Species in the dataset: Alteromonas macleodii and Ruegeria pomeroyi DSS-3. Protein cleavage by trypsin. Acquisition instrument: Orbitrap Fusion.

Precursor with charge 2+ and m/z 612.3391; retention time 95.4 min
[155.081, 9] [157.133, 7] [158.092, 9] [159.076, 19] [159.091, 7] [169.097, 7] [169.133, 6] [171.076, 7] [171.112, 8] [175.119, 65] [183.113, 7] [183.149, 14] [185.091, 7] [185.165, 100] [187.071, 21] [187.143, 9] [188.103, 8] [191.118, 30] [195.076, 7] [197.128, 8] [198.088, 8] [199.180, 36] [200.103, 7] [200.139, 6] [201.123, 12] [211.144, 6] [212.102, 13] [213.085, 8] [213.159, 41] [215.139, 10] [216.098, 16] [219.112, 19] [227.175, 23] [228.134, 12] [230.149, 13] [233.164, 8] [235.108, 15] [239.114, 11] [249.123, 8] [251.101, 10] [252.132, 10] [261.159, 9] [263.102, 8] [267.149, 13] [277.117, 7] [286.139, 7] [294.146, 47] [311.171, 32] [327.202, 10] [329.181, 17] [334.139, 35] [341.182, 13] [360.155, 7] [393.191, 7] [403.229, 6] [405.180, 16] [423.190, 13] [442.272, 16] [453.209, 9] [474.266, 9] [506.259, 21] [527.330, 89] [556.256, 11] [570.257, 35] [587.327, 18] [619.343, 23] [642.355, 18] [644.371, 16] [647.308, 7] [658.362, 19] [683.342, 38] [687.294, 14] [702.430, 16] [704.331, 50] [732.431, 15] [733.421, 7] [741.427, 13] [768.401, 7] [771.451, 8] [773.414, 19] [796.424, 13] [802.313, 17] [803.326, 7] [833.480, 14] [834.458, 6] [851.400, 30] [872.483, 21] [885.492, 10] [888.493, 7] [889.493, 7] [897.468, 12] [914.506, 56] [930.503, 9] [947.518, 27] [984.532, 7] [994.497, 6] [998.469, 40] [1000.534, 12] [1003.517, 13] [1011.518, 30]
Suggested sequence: VLNTLLFEM(+15.99)K
Estimated probability: 99%
Theoretical neutral mass: 1222.6631 Da
Cleavages seen: 7 of 9
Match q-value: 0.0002
From protein: Acetyl-CoA acetyltransferase (phbA, Q5LXA8)
Location: 356-365
Protein's organism: Ruegeria pomeroyi
Stretches of unproven order: V1-L2, M9-K10
Identified fragments:
y2	294.15
y3	423.19
y4	570.26
y5	683.34
y6	796.42
y7	897.47
y8	1011.52
y8 2+	506.26
b2	213.16
b3	327.20
y2-CH4SO	230.15
y2-NH3	277.12
y3-H2O	405.18
y5-CH4SO	619.34
y6-CH4SO	732.43
y7-CH4SO	833.48
y8-CH4SO	947.52
y8-NH3	994.50
a2	185.17
internal LNT-H2O	311.17
internal LNT	329.18
Apparently also in the isolation window: FADFVDPAIAR (2+, m/z 611.31): y1 175.12, b2 219.11, b3 334.14, y5 527.33, y6 642.36, y7 741.43, y8 888.49, y9 1003.52